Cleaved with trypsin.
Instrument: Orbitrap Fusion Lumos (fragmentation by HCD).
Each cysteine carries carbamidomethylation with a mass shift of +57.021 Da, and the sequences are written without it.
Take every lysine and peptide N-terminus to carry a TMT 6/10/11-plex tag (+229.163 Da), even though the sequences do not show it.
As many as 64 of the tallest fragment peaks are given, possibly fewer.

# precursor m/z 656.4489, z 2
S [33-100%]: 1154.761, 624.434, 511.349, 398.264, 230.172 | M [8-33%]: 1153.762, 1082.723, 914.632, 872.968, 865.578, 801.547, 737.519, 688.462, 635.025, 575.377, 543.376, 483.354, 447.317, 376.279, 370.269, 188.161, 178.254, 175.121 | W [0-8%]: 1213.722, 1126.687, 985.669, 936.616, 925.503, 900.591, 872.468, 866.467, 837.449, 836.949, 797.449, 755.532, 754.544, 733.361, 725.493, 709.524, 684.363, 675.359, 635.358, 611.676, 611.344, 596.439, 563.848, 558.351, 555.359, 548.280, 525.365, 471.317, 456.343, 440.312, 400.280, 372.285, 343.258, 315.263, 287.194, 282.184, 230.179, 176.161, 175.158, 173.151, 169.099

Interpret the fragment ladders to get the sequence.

For the precursor at m/z 656.4489 in charge state 2+, the neutral mass is 1310.883 Da.

y series | from C-terminus | start H2O + H+ (19.018):
y1 376.279: +357.261 = K(+229.16)
y2 447.317: +71.038 = A
y3 575.377: +128.060 = Q
y4 688.462: +113.085 = L/I
y5 801.547: +113.085 = L/I
y6 914.632: +113.085 = L/I
y7 985.669: +71.037 = A
Final y -> MH+: 326.22 = P with the terminal +229.16

b ions, from the N-terminus, starting at a proton (1.007):
b2 398.264: +397.257 = tentatively A + P, after taking off the terminal +229.16, order unknown
b3 511.349: +113.085 = L/I
b4 624.434: +113.085 = L/I
b5 737.519: +113.085 = L/I
b6 865.578: +128.059 = Q
b7 936.616: +71.038 = A
MH+ minus water minus the last b ion: 357.26 = K(+229.16)

The peptide comes out as PALLIQAK, calculated mass 1310.869 Da. Note that the steps do not separate L from I.

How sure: firm, 99%
Peak labels: whole tag 230.172; b_3 511.349; b_4 624.434; b_2 398.264; y_3 575.377; y_4 688.462; y_1 376.279; b_5 737.519; y_2 447.317; y_5 801.547; a_2 370.269; b_6 865.578; a_3 483.354; y_6 914.632; b_7 936.616; a_4 596.439; y_3-NH3 558.351; y_7 985.669; a_5 709.524